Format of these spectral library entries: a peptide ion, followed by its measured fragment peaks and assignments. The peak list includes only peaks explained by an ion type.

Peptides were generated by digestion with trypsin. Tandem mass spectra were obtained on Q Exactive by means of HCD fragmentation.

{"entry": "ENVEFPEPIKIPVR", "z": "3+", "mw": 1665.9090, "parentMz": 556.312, "mz": [120.081, 175.119, 183.149, 186.124, 199.107, 201.123, 211.144, 216.098, 217.133, 226.082, 227.066, 227.102, 229.118, 244.092, 245.128, 249.123, 274.187, 277.118, 325.150, 339.239, 343.161, 354.213, 356.160, 371.240, 374.170, 411.781, 452.323, 467.298, 476.303, 484.324, 524.829, 598.363, 612.419, 653.878, 654.381, 662.885, 688.362, 725.503, 822.555, 951.596, 1048.650], "intensity": [288, 246, 219, 114, 317, 135, 105, 54, 76, 368, 75, 496, 217, 353, 98, 191, 55, 65, 247, 67, 61, 49, 53, 353, 111, 807, 56, 149, 63, 245, 532, 444, 432, 83, 100, 103, 77, 109, 999, 135, 290], "ion": ["imm. F", "y1", "int PI-CO", "y3++", "int PE-CO", "int VE-CO", "int PI", "a2", "int FP-CO", "b2-H2O", "b2-NH3", "int PE", "int VE", "b2", "int FP", "int EF-CO", "y2", "int EF", "b3-H2O", "int PIK", "b3", "y3-NH3", "int EFP-H2O", "y3", "int EFP", "y7++", "int PIKI", "y4-NH3", "y8++", "y4", "y9++", "y10++", "y5", "y11-H2O++", "y11-H2O++ iso1", "y11++", "b12-H2O++", "y6", "y7", "y8", "y9"]}
Reliability: near certain

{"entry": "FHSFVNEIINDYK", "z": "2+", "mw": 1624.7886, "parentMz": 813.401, "mz": [120.081, 129.102, 130.086, 136.075, 147.113, 207.112, 225.098, 230.077, 235.107, 244.092, 257.139, 285.134, 310.176, 343.160, 354.155, 357.176, 372.166, 425.203, 456.245, 490.228, 501.224, 522.216, 539.245, 618.302, 652.329, 739.867, 740.368, 765.412, 861.388, 974.470, 1008.497, 1107.565, 1254.634, 1255.636, 1341.668, 1342.670], "intensity": [81, 84, 65, 145, 134, 33, 84, 38, 32, 72, 235, 999, 282, 83, 109, 68, 181, 62, 30, 30, 45, 34, 165, 39, 116, 43, 47, 41, 66, 45, 75, 68, 55, 63, 152, 226], "ion": ["imm. F", "y1-H2O", "y1-NH3", "imm. Y", "y1", "int SF-CO", "int HS", "int ND", "int SF", "int NE", "a2", "b2", "y2", "int VNE", "b3-H2O", "int NEI", "b3", "y3", "int VNEI", "int FVNE", "b4-H2O", "y4-NH3", "y4", "b5", "y5", "y12++", "y12++ iso1", "y6", "b7", "b8", "y8", "y9", "y10", "y10 iso1", "y11", "y11 iso1"]}
Reliability: near certain

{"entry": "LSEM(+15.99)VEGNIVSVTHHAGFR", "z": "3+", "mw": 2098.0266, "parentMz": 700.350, "mz": [172.071, 173.128, 175.119, 183.113, 201.123, 217.082, 229.118, 259.075, 277.085, 283.103, 285.156, 301.114, 312.156, 330.166, 346.106, 362.685, 364.117, 379.208, 413.208, 450.246, 477.202, 506.260, 555.795, 587.305, 612.336, 697.869, 698.371, 724.364, 753.386, 753.885, 762.390, 811.922, 812.427, 825.410, 924.479, 1011.513, 1110.581], "intensity": [133, 610, 252, 302, 454, 170, 167, 389, 278, 165, 202, 290, 299, 199, 151, 141, 328, 281, 160, 412, 175, 312, 272, 597, 210, 479, 507, 521, 184, 310, 615, 336, 373, 543, 241, 999, 646], "ion": ["int GN", "a2", "y1", "b2-H2O", "b2", "int SE", "int VE", "int EM(+15.99)-H2O", "int EM(+15.99)", "int EGN-H2O", "int GNI", "int EGN", "b3-H2O", "b3", "int SEM(+15.99)-H2O", "y6++", "int SEM(+15.99)", "y3", "y7++", "y4", "b4", "y9++", "y10++", "y5", "y11++", "y13++", "y13++ iso1", "y6", "y14-H2O++", "y14-H2O++ iso1", "y14++", "y15++", "y15++ iso1", "y7", "y8", "y9", "y10"]}
Reliability: near certain

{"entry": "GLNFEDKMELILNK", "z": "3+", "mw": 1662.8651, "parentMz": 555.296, "mz": [120.081, 129.102, 130.086, 143.118, 147.113, 171.113, 199.180, 227.175, 228.134, 234.123, 244.129, 261.155, 262.118, 285.155, 357.212, 374.174, 374.239, 391.160, 487.324, 600.407, 607.825, 690.365, 729.450, 738.875, 747.386, 860.491, 1103.614], "intensity": [242, 396, 97, 999, 176, 363, 69, 55, 51, 180, 150, 331, 74, 79, 33, 39, 249, 39, 130, 96, 65, 68, 82, 42, 76, 87, 37], "ion": ["imm. F", "y1-H2O", "y1-NH3", "a2", "y1", "b2", "int LI-CO", "int LI", "int LN", "int NF-CO", "y2-NH3", "y2", "int NF", "b3", "y3-NH3", "int MEL", "y3", "int NFE", "y4", "y5", "y10-H2O++", "y11++", "y6", "y12-NH3++", "y12++", "y7", "y9"]}
Reliability: near certain

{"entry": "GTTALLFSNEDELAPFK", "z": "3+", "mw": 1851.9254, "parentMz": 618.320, "mz": [129.102, 130.086, 131.081, 147.113, 157.133, 159.076, 169.097, 173.092, 185.128, 199.181, 202.082, 215.139, 217.133, 226.082, 227.176, 233.164, 242.113, 243.134, 244.093, 245.076, 245.128, 261.159, 286.176, 294.181, 313.151, 391.234, 416.251, 426.235, 444.246, 462.271, 539.319, 575.357, 704.398, 819.428, 948.464, 949.475, 1149.541], "intensity": [292, 162, 67, 304, 58, 63, 43, 124, 63, 135, 45, 127, 153, 48, 43, 51, 200, 110, 59, 117, 108, 47, 166, 221, 156, 999, 52, 146, 48, 447, 72, 119, 143, 212, 59, 69, 123], "ion": ["y1-H2O", "y1-NH3", "a2", "y1", "int AL-CO", "b2", "int AP", "int TA", "int AL", "int LL-CO", "int SN", "int EL-CO", "int PF-CO", "int NE-H2O", "int LL", "int LF-CO", "b3-H2O", "int EL", "int NE", "int ED", "int PF", "int LF", "int TAL", "y2", "b4-H2O", "y3", "a5", "b5-H2O", "b5", "y4", "b6-H2O", "y5", "b7", "y7", "y8", "y8 iso1", "b11"]}
Reliability: near certain